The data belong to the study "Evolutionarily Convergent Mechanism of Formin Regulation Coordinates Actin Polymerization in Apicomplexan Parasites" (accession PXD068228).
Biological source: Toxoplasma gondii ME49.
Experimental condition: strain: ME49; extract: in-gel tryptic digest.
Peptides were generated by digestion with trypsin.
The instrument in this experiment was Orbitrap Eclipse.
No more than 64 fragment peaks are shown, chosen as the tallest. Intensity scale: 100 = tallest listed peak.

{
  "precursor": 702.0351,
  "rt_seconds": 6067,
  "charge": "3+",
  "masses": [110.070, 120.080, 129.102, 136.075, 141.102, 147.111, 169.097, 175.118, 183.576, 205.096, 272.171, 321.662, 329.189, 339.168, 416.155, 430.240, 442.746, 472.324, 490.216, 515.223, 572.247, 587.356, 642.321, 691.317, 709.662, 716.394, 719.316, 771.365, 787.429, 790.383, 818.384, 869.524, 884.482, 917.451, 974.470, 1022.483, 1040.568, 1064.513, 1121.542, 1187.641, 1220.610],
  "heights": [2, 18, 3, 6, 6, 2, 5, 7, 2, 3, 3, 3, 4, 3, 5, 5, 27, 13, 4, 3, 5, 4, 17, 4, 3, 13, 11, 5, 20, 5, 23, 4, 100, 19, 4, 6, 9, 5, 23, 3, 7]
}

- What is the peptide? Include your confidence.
  1) YDHVGFVVFGVPAEDALLR	99%

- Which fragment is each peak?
  175.118 = y1; 472.324 = y4; 587.356 = y5; 716.394 = y6; 787.429 = y7; 884.482 = y8; 442.746 = y8++; 1040.568 = y10; 1187.641 = y11; 416.155 = b3; 515.223 = b4; 572.247 = b5; 719.316 = b6; 818.384 = b7; 917.451 = b8; 1064.513 = b9; 1121.542 = b10; 1220.610 = b11; 691.317 = a6; 790.383 = a7; 141.102 = int. PA-CO; 169.097 = int. PA; 205.096 = int. GF; 110.070 = immonium H; 120.080 = immonium F; 136.075 = immonium Y